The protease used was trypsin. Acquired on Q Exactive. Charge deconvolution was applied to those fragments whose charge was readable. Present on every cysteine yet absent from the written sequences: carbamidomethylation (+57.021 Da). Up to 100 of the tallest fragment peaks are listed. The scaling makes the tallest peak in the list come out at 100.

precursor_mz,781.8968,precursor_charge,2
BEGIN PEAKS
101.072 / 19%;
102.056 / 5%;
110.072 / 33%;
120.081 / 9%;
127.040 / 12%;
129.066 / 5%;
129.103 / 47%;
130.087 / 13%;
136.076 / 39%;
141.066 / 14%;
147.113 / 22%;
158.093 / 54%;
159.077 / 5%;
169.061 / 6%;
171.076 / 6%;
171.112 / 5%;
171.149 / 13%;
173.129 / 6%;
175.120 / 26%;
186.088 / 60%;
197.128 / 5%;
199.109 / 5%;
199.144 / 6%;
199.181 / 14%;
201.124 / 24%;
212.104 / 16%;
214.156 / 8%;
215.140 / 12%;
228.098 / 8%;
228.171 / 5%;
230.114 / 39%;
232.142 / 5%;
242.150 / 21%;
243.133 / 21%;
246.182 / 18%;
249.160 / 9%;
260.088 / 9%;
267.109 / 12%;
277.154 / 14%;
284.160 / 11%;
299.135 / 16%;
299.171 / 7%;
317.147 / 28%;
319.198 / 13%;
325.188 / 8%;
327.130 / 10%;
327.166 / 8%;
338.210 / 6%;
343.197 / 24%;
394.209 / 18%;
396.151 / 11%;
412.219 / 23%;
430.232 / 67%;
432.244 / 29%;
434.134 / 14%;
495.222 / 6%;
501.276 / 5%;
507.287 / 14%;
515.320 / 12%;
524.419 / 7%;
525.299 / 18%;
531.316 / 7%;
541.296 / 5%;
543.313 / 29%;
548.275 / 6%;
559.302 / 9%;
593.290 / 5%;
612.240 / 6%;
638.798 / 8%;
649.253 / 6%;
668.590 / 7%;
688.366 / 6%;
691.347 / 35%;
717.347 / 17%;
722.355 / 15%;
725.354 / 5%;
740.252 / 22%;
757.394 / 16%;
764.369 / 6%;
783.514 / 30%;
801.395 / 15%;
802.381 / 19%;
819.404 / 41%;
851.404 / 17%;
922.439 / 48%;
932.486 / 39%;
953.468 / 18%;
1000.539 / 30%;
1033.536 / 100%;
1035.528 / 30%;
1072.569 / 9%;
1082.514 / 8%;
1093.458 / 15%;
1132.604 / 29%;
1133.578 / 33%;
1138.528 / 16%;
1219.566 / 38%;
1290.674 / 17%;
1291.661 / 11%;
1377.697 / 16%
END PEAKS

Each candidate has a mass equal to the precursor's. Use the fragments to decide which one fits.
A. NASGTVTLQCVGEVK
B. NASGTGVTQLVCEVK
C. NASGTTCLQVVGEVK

Pick A, NASGTVTLQCVGEVK.

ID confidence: very strong
Assignments:
| m/z | ion |
|---|---|
| 101.072 | imm(Q) |
| 102.056 | imm(E) |
| 129.103 | y1-H2O |
| 130.087 | y1-NH3 |
| 147.113 | y1 |
| 158.093 | a2 |
| 169.061 | b2-NH3 |
| 186.088 | b2 |
| 228.171 | y2-H2O |
| 246.182 | y2 |
| 317.147 | internal-ASGT |
| 325.188 | internal-TLQ-H2O |
| 343.197 | internal-TLQ |
| 432.244 | y4 |
| 531.316 | y5 |
| 691.347 | y6 |
| 801.395 | y7-H2O |
| 802.381 | y7-NH3 |
| 819.404 | y7 |
| 932.486 | y8 |
| 1033.536 | y9 |
| 1132.604 | y10 |
| 1290.674 | y12 |
| 1377.697 | y13 |